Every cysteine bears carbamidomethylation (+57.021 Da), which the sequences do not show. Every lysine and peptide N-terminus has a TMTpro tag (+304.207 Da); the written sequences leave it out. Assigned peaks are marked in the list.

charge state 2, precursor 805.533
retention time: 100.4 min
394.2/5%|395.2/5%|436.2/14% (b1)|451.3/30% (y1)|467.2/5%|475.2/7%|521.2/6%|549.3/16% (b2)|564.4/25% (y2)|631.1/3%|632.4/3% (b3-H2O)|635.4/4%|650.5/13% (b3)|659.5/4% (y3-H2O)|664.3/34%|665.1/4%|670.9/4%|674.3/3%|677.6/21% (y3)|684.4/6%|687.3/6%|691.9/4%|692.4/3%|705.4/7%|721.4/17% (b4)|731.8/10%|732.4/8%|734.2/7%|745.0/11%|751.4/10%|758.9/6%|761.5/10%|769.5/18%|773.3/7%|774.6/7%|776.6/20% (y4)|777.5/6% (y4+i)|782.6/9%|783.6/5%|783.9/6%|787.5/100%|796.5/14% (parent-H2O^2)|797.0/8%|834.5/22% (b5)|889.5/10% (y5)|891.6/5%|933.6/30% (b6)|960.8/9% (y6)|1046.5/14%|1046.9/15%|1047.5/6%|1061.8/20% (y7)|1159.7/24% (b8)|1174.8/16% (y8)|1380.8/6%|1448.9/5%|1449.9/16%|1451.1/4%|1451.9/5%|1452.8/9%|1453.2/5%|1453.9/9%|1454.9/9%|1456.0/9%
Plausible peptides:
1. MITAIVLIK (very high)
Calculated monoisotopic mass: 1609.0498 Da; Matched intensity: 41%; Cleavages seen: 8 of 8; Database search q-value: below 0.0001; Order not fixed by the main ion series: none

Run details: The analysed material came from Streptomyces formicae. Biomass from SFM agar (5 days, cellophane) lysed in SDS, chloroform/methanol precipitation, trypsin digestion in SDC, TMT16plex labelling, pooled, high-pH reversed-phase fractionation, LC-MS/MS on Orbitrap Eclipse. Sample conditions: material: whole-cell biomass; medium: SFM agar; time: 5 days growth. The protease here was trypsin. Measured on Orbitrap Eclipse (CID). MS2 resolution: low (0.5 m/z tolerance).